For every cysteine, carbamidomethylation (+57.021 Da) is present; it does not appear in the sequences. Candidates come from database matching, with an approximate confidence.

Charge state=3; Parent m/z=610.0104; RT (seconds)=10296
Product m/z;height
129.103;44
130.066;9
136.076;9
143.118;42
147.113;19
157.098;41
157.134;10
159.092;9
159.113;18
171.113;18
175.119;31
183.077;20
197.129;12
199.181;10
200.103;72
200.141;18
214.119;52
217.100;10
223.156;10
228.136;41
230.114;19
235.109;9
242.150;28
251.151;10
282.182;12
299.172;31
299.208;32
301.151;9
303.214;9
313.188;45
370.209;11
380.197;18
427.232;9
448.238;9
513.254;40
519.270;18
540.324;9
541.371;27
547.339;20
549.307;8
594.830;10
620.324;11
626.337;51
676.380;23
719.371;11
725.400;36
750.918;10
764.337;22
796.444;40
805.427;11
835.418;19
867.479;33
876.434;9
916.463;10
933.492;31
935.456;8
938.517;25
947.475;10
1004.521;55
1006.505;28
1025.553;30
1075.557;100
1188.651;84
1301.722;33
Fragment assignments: 147.113 (y1) | 303.214 (y2) | 547.339 (y4) | 676.380 (y5) | 805.427 (y6) | 933.492 (y7) | 1004.521 (y8) | 1075.557 (y9) | 1188.651 (y10) | 594.830 (y10²⁺) | 1301.722 (y11) | 750.918 (y13²⁺) | 157.098 (b2) | 214.119 (b3) | 200.141 (y3-NH3²⁺) | 916.463 (y7-NH3) | 129.103 (a2) | 228.136 (int(GGI)) | 242.150 (int(GIA)) | 299.172 (int(GGIA)) | 313.188 (int(IAQ)) | 370.209 (int(GIAQ))
Likeliest peptide: VGGIAQIIAAQEEMLRK with an M+1 precursor - fairly high, 90%
Formula: C79H139N23O24S | Share of listed intensity explained: 46% | Bond coverage: 13 of 16 | Protein match: Talin-1 (TLN1, Q9Y490) | Protein positions: 2495-2511 | Observed mass: 1827.009 Da (M+1 peak) | Stretches of unproven order: V1-G2, A5-Q6, M14-L15

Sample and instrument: Species of origin: Homo sapiens. The sample: material: colon mucosa biopsy; clinical group: rheumatoid arthritis, gastrointestinal healthy; method: label-free LC-MS/MS, Q Exactive Plus, positive DDA. The technique used to fragment the peptides was HCD.